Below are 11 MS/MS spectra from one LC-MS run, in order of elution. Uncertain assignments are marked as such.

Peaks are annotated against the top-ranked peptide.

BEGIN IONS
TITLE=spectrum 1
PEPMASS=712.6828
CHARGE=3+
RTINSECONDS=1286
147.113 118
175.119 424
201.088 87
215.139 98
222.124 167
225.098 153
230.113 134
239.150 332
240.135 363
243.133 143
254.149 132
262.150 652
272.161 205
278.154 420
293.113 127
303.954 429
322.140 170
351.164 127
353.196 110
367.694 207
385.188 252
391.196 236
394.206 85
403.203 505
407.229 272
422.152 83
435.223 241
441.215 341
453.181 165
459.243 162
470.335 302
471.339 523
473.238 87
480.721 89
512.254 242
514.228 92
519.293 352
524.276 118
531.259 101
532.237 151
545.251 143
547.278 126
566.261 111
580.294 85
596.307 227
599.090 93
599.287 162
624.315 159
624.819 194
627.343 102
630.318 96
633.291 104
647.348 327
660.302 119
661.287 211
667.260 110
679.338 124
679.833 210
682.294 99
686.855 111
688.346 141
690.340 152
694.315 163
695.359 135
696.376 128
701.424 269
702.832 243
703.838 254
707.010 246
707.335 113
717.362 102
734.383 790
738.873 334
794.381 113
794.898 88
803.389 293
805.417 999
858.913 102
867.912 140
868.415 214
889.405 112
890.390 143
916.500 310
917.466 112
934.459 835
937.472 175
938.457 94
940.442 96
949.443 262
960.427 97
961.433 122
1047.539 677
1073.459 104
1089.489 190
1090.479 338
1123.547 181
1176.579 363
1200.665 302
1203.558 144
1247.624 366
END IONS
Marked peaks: no assignments
Interpretation: not identified

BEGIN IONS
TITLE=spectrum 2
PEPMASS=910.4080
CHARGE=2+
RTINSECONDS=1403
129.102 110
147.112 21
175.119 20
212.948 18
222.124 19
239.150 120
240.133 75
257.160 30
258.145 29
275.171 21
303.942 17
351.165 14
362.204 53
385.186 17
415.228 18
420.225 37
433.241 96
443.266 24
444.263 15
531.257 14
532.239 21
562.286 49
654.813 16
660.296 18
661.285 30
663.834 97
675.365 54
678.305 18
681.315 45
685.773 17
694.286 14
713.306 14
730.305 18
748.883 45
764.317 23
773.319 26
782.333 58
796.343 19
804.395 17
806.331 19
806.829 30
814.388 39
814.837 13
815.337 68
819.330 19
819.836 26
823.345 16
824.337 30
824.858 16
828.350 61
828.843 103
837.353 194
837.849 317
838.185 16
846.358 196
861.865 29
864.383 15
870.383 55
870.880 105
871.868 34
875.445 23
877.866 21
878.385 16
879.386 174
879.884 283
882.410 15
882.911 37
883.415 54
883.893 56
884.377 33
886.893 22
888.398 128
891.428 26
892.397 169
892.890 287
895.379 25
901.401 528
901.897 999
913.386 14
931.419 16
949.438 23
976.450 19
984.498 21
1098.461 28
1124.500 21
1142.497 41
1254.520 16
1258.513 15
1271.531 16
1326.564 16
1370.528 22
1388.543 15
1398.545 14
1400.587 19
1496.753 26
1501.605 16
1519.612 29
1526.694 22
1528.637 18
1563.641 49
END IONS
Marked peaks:
| m/z | ion |
|---|---|
| 129.102 | y1-H2O |
| 147.112 | y1 |
| 239.150 | b2-H2O |
| 240.133 | b2-NH3 |
| 257.160 | b2 |
| 258.145 | y2-NH3 |
| 275.171 | y2 |
| 362.204 | y3 |
| 415.228 | y4-H2O |
| 420.225 | b3 |
| 433.241 | y4 |
| 531.257 | b4-H2O |
| 532.239 | b4-NH3 |
| 562.286 | y5 |
| 660.296 | b5-H2O |
| 661.285 | b5-NH3 |
| 675.365 | y6 |
| 678.305 | b5 |
| 685.773 | b11-NH3 2+ |
| 694.286 | b11 2+ |
| 764.317 | b13-H2O 2+ |
| 773.319 | b13 2+ |
| 782.333 | y13 2+ |
| 828.350 | b14-H2O 2+ |
| 828.843 | b14-NH3 2+ |
| 837.353 | b14 2+ |
| 837.849 | b14 2+ iso1 |
| 895.379 | y8-H2O |
| 901.401 | prec-H2O 2+ |
| 901.897 | prec-NH3 2+ |
| 913.386 | y8 |
| 1124.500 | y10-H2O |
| 1142.497 | y10 |
| 1254.520 | y11-NH3 |
| 1258.513 | b10 |
| 1271.531 | y11 |
| 1370.528 | b11-NH3 |
| 1400.587 | y12 |
| 1528.637 | b13-NH3 |
| 1563.641 | y13 |
Interpretation: QKYEETQAELEASQK + a potassium ion in place of a proton (+37.956 Da) (site open)
Estimated probability: 90%
Next best: n/a

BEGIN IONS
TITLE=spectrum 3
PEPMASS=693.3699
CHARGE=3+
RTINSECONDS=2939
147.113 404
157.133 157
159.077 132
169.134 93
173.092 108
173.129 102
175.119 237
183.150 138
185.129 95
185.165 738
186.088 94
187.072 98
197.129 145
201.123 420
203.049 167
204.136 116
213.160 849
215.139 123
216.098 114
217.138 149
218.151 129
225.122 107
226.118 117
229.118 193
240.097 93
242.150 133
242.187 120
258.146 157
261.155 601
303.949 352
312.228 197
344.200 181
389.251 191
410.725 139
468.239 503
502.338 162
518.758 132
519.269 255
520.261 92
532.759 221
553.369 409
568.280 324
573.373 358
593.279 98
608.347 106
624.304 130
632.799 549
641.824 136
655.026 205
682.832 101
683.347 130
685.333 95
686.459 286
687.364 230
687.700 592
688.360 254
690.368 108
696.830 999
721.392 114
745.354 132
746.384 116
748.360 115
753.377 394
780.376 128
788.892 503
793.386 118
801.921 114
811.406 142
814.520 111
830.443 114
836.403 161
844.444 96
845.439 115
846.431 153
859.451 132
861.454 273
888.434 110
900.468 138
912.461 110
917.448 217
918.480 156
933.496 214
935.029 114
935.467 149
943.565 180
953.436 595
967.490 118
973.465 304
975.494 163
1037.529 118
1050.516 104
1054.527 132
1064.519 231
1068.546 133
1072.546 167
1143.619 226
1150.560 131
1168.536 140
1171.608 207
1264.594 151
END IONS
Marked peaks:
| m/z | ion |
|---|---|
| 147.113 | y1 |
| 157.133 | LA-CO internal |
| 185.129 | LA internal |
| 201.123 | a2 |
| 204.136 | y2 |
| 229.118 | b2 |
| 242.150 | LQ internal |
| 242.187 | LK internal |
| 261.155 | y3 |
| 389.251 | y4 |
| 410.725 | b6 2+ |
| 468.239 | b7 2+ |
| 502.338 | y5 |
| 532.759 | b8 2+ |
| 568.280 | b9 2+ |
| 573.373 | y6 |
| 632.799 | b10 2+ |
| 655.026 | y17 3+ |
| 686.459 | y7 |
| 687.364 | prec-H2O 3+ |
| 687.700 | prec-NH3 3+ |
| 696.830 | b11 2+ |
| 753.377 | b12 2+ |
| 780.376 | b13-NH3 2+ |
| 788.892 | b13 2+ |
| 814.520 | y8 |
| 845.439 | b14 2+ |
| 900.468 | b15-H2O 2+ |
| 917.448 | b7-H2O |
| 935.467 | b7 |
| 943.565 | y9 |
| 1064.519 | b8 |
| 1264.594 | b10 |
Interpretation: DLQH(cam)RLDEAEQLALKGGK
Estimated probability: 35%
Next best: DLQH(cam)RLDEAEQIALKGGK (35%)
These differ only by I and L, which have the same mass.

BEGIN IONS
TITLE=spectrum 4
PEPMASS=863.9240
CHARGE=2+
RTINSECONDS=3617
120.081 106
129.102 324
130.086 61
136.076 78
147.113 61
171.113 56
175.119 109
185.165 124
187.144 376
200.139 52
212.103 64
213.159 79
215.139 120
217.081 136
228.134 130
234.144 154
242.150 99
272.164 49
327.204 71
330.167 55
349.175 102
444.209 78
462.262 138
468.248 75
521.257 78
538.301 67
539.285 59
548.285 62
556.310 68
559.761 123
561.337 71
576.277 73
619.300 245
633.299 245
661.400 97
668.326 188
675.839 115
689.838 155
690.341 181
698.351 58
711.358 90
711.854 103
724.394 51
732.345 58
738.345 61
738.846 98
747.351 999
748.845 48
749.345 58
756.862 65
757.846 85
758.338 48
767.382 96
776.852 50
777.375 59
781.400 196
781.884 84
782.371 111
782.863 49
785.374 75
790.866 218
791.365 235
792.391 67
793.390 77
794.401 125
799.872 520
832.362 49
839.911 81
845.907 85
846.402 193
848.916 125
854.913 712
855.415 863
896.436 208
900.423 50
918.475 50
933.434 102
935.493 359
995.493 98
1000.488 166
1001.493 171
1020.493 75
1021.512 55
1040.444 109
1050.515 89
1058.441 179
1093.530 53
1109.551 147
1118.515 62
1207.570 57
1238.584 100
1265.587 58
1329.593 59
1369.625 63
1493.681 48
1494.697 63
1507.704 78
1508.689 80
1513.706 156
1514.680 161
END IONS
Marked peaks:
| m/z | ion |
|---|---|
| 120.081 | immonium F |
| 129.102 | y1-H2O |
| 130.086 | y1-NH3 |
| 147.113 | y1 |
| 185.165 | a2 |
| 213.159 | b2 |
| 234.144 | y2 |
| 327.204 | b3 |
| 349.175 | y3 |
| 462.262 | y4 |
| 468.248 | b5-NH3 |
| 538.301 | b6-H2O |
| 539.285 | b6-NH3 |
| 556.310 | b6 |
| 748.845 | y14-H2O 2+ |
| 749.345 | y14-NH3 2+ |
| 757.846 | y14 2+ |
| 777.375 | y7-NH3 |
| 794.401 | y7 |
| 854.913 | prec-H2O 2+ |
| 855.415 | prec-NH3 2+ |
| 933.434 | b9 |
| 1040.444 | y9-H2O |
| 1058.441 | y9 |
| 1118.515 | b11 |
| 1265.587 | b12 |
| 1329.593 | y12 |
| 1493.681 | b14 |
| 1494.697 | b14 iso1 |
| 1514.680 | y14 |
Interpretation: VLNASAIPEGQFIDSK, carrying a potassium ion in place of a proton (+37.956 Da) at an undetermined site
Estimated probability: 90%
Next best: n/a

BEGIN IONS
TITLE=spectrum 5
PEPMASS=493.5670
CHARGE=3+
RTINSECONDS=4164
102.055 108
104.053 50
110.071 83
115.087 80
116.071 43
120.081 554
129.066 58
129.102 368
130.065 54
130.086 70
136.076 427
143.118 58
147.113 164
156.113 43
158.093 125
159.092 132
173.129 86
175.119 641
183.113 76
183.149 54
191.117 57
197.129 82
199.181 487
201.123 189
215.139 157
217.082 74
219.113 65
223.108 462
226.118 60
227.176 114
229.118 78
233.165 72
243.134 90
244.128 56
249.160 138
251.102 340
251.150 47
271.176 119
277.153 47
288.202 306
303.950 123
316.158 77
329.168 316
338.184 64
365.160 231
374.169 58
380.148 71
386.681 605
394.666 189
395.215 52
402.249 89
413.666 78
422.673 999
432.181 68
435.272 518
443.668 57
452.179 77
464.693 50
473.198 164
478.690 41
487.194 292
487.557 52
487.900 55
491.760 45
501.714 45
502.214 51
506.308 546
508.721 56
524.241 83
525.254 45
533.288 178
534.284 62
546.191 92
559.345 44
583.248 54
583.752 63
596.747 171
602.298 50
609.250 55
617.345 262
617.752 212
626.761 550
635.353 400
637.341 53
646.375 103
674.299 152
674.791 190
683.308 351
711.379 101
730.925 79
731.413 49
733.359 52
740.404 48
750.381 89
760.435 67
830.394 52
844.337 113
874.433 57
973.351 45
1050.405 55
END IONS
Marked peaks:
| m/z | ion |
|---|---|
| 102.055 | immonium E |
| 120.081 | immonium F |
| 136.076 | immonium Y |
| 158.093 | y1-NH3 |
| 173.129 | LS-CO internal |
| 175.119 | y1 |
| 183.113 | LS-H2O internal |
| 191.117 | AF-CO internal |
| 199.181 | a2 |
| 201.123 | LS internal |
| 219.113 | AF internal |
| 223.108 | SY-CO internal |
| 227.176 | b2 |
| 251.102 | SY internal |
| 271.176 | y2-NH3 |
| 288.202 | y2 |
| 435.272 | y3 |
| 443.668 | y7-NH3 2+ |
| 452.179 | y7 2+ |
| 487.557 | prec-H2O 3+ |
| 501.714 | y8 2+ |
| 502.214 | y8 2+ iso1 |
| 506.308 | y4 |
| 583.248 | y9 2+ |
| 583.752 | y9 2+ iso1 |
| 617.345 | y5-H2O |
| 617.752 | y10-H2O 2+ |
| 626.761 | y10 2+ |
| 635.353 | y5 |
| 674.299 | y11-H2O 2+ |
| 674.791 | y11-NH3 2+ |
| 683.308 | y11 2+ |
| 733.359 | y6-NH3 |
| 750.381 | y6 |
| 844.337 | b7 |
Interpretation: LLSYVDDEAFIR and a calcium ion in place of two protons (+37.947 Da), position not fixed by the fragments
Estimated probability: 90%
Next best: n/a

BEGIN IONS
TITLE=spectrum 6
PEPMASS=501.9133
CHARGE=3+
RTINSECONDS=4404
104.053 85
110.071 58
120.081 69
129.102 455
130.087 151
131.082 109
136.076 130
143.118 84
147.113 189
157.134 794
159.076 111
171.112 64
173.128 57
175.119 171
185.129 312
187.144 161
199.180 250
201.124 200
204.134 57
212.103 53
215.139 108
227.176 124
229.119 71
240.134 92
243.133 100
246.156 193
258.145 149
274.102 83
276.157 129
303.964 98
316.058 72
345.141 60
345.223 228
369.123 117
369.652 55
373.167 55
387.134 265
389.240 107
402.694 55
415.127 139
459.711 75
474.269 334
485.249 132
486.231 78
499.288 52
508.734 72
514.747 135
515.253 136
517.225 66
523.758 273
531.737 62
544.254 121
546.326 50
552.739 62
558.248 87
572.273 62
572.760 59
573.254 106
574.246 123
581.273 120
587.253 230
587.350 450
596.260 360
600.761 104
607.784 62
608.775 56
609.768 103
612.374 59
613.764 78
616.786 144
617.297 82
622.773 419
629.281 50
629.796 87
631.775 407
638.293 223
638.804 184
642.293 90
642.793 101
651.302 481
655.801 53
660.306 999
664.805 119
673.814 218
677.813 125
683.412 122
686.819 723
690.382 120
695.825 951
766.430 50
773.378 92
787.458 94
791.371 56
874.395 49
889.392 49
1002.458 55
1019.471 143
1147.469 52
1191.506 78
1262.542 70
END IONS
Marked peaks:
| m/z | ion |
|---|---|
| 129.102 | y1-H2O |
| 130.087 | y1-NH3 |
| 136.076 | immonium Y |
| 147.113 | y1 |
| 157.134 | a2 |
| 185.129 | b2 |
| 258.145 | y2-H2O |
| 274.102 | SAD internal |
| 276.157 | y2 |
| 345.141 | ASAD internal |
| 389.240 | y3 |
| 523.758 | y8 2+ |
| 572.760 | y9-NH3 2+ |
| 581.273 | y9 2+ |
| 607.784 | y10-H2O 2+ |
| 616.786 | y10 2+ |
| 651.302 | y11-H2O 2+ |
| 660.306 | y11 2+ |
| 686.819 | y12-H2O 2+ |
| 695.825 | y12 2+ |
| 766.430 | y6 |
Interpretation: LASADIETYLLEK, carrying a calcium ion in place of two protons (+37.947 Da) at an undetermined site
Estimated probability: 90%
Next best: n/a

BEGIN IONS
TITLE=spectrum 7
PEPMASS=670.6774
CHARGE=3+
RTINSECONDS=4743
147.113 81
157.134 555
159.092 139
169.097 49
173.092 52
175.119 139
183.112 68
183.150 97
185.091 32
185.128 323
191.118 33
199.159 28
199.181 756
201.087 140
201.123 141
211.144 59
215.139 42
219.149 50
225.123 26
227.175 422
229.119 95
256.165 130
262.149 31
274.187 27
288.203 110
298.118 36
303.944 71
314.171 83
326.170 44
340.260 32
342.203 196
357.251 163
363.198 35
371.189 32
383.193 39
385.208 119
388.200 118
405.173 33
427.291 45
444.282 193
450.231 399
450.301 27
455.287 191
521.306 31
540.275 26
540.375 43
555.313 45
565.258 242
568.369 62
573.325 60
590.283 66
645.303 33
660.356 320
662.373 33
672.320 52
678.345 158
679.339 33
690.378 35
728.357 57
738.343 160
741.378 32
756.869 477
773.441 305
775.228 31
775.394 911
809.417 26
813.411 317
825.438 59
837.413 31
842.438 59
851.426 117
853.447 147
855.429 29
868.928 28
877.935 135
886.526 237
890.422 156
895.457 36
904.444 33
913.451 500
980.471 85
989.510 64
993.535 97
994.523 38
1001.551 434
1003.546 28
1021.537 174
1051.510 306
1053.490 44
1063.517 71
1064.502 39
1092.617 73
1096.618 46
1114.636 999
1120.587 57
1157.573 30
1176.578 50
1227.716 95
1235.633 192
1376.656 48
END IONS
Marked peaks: no assignments
Interpretation: unassigned

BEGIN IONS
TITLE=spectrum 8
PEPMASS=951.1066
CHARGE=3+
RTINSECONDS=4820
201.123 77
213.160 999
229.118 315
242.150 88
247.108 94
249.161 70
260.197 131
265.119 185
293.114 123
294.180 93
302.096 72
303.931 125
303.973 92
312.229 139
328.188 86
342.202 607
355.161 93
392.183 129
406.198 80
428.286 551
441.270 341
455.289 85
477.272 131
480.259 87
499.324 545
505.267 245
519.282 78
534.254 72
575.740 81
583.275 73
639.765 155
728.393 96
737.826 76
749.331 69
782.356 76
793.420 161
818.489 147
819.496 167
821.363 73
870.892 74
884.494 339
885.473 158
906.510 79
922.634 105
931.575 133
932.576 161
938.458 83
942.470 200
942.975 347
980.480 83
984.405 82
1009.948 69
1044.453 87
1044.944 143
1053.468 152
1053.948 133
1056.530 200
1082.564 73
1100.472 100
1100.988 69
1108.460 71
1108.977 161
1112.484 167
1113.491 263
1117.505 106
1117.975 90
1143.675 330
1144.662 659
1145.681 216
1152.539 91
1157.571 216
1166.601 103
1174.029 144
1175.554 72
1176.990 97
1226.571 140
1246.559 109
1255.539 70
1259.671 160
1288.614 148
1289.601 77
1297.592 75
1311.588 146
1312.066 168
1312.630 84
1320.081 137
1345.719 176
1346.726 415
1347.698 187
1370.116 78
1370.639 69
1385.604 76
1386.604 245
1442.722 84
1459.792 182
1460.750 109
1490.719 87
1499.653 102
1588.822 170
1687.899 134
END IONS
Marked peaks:
| m/z | ion |
|---|---|
| 213.160 | b2 |
| 260.197 | y2 |
| 342.202 | b3 |
| 355.161 | DAPA internal |
| 392.183 | VEY internal |
| 406.198 | EYL internal |
| 428.286 | y4 |
| 477.272 | a4 |
| 499.324 | y5 |
| 505.267 | b4 |
| 534.254 | EYLQ internal |
| 728.393 | y7 |
| 870.892 | y17 2+ |
| 884.494 | y9 |
| 1009.948 | y19 2+ |
| 1044.453 | y20-H2O 2+ |
| 1044.944 | y20-NH3 2+ |
| 1053.468 | y20 2+ |
| 1056.530 | y11 |
| 1108.977 | y21-NH3 2+ |
| 1157.571 | y12 |
| 1174.029 | y22 2+ |
| 1246.559 | y23-H2O 2+ |
| 1255.539 | y23 2+ |
| 1288.614 | y13 |
| 1320.081 | y24 2+ |
Interpretation: IVEYLQSYDEITAMTGDGVNDAPALK plus a calcium ion in place of two protons (+37.947 Da), site not determined
Estimated probability: 90%
Next best: n/a

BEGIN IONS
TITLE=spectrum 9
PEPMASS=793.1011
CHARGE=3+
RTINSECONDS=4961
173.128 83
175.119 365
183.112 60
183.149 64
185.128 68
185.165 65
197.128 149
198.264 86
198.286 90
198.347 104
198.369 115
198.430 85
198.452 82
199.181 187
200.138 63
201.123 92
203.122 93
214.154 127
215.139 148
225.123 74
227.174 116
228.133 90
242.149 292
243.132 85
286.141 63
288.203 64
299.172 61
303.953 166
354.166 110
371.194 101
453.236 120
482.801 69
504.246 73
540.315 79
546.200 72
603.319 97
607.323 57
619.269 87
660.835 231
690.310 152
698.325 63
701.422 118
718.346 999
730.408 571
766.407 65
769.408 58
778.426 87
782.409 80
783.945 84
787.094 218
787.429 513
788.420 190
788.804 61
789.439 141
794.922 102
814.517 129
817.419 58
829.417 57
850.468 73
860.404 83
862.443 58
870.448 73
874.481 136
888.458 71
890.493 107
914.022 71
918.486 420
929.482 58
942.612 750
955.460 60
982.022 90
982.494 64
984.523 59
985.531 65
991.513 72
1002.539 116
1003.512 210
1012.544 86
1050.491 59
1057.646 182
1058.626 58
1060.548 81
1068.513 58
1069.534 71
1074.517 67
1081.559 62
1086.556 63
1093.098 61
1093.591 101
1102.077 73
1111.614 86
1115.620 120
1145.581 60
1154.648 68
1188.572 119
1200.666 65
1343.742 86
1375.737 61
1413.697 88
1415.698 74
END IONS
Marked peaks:
| m/z | ion |
|---|---|
| 175.119 | y1 |
| 185.128 | LA internal |
| 197.128 | IT-H2O internal |
| 199.181 | LL-CO internal |
| 214.154 | a3 |
| 215.139 | IT internal |
| 227.174 | LL internal |
| 242.149 | b3 |
| 603.319 | b11 2+ |
| 660.835 | b12 2+ |
| 701.422 | y6 |
| 718.346 | b13 2+ |
| 730.408 | y12 2+ |
| 782.409 | b14 2+ |
| 787.094 | prec-H2O 3+ |
| 787.429 | prec-NH3 3+ |
| 789.439 | b8 |
| 794.922 | y13 2+ |
| 814.517 | y7 |
| 870.448 | y14 2+ |
| 890.493 | a9 |
| 918.486 | b9 |
| 929.482 | b17-H2O 2+ |
| 942.612 | y8 |
| 1003.512 | y17-NH3 2+ |
| 1057.646 | y9 |
| 1093.098 | b20-H2O 2+ |
| 1093.591 | b20-NH3 2+ |
| 1102.077 | b20 2+ |
| 1154.648 | y10-H2O |
Interpretation: AGLLGLLEEMRDDKLAQLITR + a sodium ion in place of a proton (+21.982 Da) (site open)
Estimated probability: 90%
Next best: n/a

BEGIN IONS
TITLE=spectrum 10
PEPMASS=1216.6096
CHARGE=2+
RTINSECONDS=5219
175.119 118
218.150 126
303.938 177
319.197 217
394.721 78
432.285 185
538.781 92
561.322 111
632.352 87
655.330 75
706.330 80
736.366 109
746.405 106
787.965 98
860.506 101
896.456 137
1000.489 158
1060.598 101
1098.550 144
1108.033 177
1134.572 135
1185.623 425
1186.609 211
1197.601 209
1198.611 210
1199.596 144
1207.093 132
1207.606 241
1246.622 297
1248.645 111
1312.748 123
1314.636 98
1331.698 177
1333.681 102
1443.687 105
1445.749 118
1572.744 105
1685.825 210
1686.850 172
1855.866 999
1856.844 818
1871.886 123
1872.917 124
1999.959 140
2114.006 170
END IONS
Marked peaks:
| m/z | ion |
|---|---|
| 218.150 | y2 |
| 319.197 | y3 |
| 432.285 | y4 |
| 561.322 | y5 |
| 632.352 | y6 |
| 746.405 | y7 |
| 1000.489 | b17 2+ |
| 1098.550 | b19-H2O 2+ |
| 1185.623 | b10 |
| 1207.093 | prec-H2O 2+ |
| 1207.606 | prec-NH3 2+ |
| 1246.622 | y11 |
| 1314.636 | b11 |
| 1443.687 | b12 |
| 1572.744 | b13 |
| 1685.825 | b14 |
| 1999.959 | b17 |
Interpretation: IKELTERAEDEEEINAELTAK picked at isotope +1
Estimated probability: 90%
Next best: n/a
Molecular formula: C102H171N27O41

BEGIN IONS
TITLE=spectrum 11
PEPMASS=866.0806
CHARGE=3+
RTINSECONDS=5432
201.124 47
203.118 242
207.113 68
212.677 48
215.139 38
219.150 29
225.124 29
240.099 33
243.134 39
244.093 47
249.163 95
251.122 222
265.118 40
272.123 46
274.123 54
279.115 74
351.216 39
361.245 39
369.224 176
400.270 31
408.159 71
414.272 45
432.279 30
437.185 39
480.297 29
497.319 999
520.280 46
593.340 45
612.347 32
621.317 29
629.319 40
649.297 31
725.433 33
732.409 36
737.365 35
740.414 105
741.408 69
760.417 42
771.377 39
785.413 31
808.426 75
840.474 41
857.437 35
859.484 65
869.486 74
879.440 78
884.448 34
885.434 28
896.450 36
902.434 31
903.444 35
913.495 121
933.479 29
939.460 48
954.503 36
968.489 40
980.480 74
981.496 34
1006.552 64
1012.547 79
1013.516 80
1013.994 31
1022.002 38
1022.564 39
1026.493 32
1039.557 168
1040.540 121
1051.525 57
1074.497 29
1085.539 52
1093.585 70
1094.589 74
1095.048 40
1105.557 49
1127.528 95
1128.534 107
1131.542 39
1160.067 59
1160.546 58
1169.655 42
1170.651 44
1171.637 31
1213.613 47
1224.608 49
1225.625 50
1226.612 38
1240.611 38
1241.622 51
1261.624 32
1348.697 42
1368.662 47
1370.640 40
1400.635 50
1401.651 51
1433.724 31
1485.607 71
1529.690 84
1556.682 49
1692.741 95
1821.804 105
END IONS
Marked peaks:
| m/z | ion |
|---|---|
| 249.163 | y4 2+ |
| 251.122 | a2 |
| 279.115 | b2 |
| 351.216 | PPR internal |
| 400.270 | y3 |
| 408.159 | b3 |
| 480.297 | y4-NH3 |
| 497.319 | y4 |
| 612.347 | y5 |
| 725.433 | y6 |
| 913.495 | y8 |
| 1012.547 | y9 |
| 1013.516 | y18 2+ |
| 1094.589 | y10-NH3 |
| 1095.048 | y19 2+ |
| 1485.607 | b12 |
Interpretation: FMEYEMDLTFVGVVGMLDPPRK + a sodium ion in place of a proton (+21.982 Da) (site open)
Estimated probability: 40%
Next best: n/a

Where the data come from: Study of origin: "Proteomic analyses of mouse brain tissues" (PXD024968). The sample was prepared from Mus musculus. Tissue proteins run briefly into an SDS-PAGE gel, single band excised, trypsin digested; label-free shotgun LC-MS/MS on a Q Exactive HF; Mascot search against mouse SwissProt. Proteolysis was carried out with trypsin. Instrument = Q Exactive HF; fragmentation = HCD.